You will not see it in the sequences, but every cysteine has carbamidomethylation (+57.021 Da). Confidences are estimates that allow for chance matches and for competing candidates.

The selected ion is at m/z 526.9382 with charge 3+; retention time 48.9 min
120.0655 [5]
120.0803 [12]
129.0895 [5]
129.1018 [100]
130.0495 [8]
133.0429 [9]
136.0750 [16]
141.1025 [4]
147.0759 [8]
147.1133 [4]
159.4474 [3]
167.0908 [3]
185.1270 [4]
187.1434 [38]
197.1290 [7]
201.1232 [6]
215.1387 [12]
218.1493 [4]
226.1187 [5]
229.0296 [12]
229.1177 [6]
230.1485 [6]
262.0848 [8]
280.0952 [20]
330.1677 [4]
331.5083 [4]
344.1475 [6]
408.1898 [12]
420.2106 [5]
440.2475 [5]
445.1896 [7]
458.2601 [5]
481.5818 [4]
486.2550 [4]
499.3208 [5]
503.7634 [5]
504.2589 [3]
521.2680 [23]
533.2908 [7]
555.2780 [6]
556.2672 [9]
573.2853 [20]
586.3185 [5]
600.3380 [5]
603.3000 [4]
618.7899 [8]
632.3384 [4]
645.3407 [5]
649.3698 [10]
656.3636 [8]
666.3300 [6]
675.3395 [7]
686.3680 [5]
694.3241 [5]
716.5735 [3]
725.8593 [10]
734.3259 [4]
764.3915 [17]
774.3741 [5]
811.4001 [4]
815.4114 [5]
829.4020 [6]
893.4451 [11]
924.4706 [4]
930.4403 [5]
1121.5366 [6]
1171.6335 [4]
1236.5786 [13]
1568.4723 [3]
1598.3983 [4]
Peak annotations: 120.0655 is y1; 280.0952 is y2; 408.1898 is y3; 521.2680 is y4; 649.3698 is y5; 764.3915 is y6; 893.4451 is y7; 503.7634 is y8^2+; 1121.5366 is y9; 1236.5786 is y10; 618.7899 is y10^2+; 675.3395 is y11^2+; 725.8593 is y12^2+; 230.1485 is b2; 458.2601 is b4; 573.2853 is b5; 686.3680 is b6; 815.4114 is b7; 930.4403 is b8; 1171.6335 is b10; 586.3185 is b10^2+; 262.0848 is y2-18; 632.3384 is y5-17; 666.3300 is y11-18^2+; 440.2475 is b4-18; 555.2780 is b5-18; 556.2672 is b5-17; 330.1677 is int. TID; 445.1896 is int. TIDD; 486.2550 is int. LEDK; 133.0429 is imm C(cam)
Sequence: KTIDDLEDKLKCT, 99%
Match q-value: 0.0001
Protein match: Isoform 2 of Tropomyosin alpha-3 chain (TPM3, P06753-2)
Order taken from the database: none

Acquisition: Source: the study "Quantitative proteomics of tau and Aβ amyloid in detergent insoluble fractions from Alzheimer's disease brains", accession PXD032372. The sample is from Homo sapiens. Recorded for this sample: material: frontal cortex; clinical group: Alzheimer's disease. Protease for the digest: Lys-N. Acquisition: HCD on Orbitrap Eclipse.